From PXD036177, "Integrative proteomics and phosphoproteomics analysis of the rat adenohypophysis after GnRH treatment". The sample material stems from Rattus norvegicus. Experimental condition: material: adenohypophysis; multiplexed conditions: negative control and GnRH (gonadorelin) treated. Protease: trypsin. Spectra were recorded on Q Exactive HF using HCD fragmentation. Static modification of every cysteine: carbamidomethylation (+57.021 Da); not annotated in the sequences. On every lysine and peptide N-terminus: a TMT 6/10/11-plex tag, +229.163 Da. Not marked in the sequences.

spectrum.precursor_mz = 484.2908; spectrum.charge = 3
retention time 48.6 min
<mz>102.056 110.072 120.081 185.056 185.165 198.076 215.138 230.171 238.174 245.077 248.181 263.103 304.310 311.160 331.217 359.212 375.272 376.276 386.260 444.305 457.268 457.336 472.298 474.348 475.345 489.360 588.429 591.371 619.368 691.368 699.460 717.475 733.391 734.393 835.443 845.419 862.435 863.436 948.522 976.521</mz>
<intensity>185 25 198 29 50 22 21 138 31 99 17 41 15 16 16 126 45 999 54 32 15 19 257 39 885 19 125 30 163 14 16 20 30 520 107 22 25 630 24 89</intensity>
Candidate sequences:
* ELFDELVK (very strong, 99%)
Elemental formula: C62[13C]8H113N11[15N]2O19
Matched intensity: 92%
Cleavages seen: 7 of 7
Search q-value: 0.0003
Protein: Adenosine kinase (Adk, Q64640)
Location: 63-70
Neutral mass: 1449.851 Da
Order not shown by the fragments: none
What each peak is: 102.056 [imm(E)], 120.081 [imm(F)], 230.171 [cleaved tag], 238.174 [y2^2], 245.077 [DE internal], 263.103 [FD internal], 331.217 [a1], 359.212 [b1], 376.276 [y1], 444.305 [a2], 457.336 [y2-18], 472.298 [b2], 475.345 [y2], 588.429 [y3], 591.371 [a3], 619.368 [b3], 699.460 [y4-18], 717.475 [y4], 734.393 [b4], 835.443 [a5], 845.419 [b5-18], 863.436 [b5], 948.522 [a6], 976.521 [b6]